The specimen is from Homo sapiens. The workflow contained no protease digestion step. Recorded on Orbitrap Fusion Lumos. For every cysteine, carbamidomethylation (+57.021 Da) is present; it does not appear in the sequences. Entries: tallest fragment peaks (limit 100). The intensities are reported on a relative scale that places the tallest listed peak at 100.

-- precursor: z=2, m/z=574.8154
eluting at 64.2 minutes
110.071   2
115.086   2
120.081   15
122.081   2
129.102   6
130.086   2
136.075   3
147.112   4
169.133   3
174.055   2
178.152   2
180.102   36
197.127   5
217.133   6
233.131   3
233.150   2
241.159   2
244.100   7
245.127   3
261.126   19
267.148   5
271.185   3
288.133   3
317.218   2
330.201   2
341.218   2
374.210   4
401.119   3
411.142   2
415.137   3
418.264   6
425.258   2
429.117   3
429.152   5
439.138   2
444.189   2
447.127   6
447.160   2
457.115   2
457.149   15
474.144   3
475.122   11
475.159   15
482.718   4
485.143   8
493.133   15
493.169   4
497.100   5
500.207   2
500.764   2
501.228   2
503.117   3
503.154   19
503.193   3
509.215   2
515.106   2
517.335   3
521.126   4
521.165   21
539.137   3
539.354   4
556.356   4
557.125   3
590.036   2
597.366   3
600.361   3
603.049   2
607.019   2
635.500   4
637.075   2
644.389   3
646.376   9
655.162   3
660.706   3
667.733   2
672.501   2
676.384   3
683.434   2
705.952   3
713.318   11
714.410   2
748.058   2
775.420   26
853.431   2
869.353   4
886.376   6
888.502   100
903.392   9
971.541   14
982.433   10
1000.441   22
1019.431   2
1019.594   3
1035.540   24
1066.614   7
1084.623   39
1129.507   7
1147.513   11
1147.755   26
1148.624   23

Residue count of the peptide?
10 amino acid residues.

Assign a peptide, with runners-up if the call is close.
LM[+15.9949]LEEVTGLK
Match probability: 0.99

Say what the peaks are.
129.102: y1-H2O, 130.086: y1-NH3, 147.112: y1, 197.127: b2-CH4SO, 233.131: a2, 261.126: b2, 317.218: y3, 374.210: b3, 418.264: y4, 517.335: y5, 646.376: y6, 775.420: y7, 888.502: y8, 971.541: y9-CH4SO, 1035.540: y9, 1148.624: precursor

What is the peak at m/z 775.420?
m/z 775.420 is y7: the last 7 residues (EEVTGLK), charge 1+.